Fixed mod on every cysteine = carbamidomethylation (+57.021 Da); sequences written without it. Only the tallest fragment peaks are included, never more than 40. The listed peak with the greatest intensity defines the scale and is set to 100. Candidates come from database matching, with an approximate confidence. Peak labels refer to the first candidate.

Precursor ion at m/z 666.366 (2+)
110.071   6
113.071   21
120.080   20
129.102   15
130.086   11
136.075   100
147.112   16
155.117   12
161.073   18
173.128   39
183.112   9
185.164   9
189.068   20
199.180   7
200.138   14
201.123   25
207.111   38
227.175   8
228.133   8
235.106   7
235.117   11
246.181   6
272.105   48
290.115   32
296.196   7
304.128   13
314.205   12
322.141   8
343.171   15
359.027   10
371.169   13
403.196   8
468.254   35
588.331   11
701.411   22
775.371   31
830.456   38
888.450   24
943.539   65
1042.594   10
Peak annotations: 129.102 is y1-H2O; 130.086 is y1-NH3; 147.112 is y1; 161.073 is a2; 189.068 is b2; 246.181 is y2; 272.105 is b3-H2O; 290.115 is b3; 296.196 is internal TVL-H2O; 314.205 is internal TVL; 371.169 is b4-H2O; 588.331 is y5; 701.411 is y6; 830.456 is y7; 943.539 is y8
Putative peptide: GMTVLELNDLVK, very high
Formula: C58H102N14O19S
Bonds covered: 8 of 11
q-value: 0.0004
Precursor neutral mass: 1330.717 Da

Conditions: Cleavage enzyme: trypsin. Instrument of acquisition: Q Exactive. Fragment m/z values are singly charged equivalents where a charge could be assigned, and as recorded otherwise.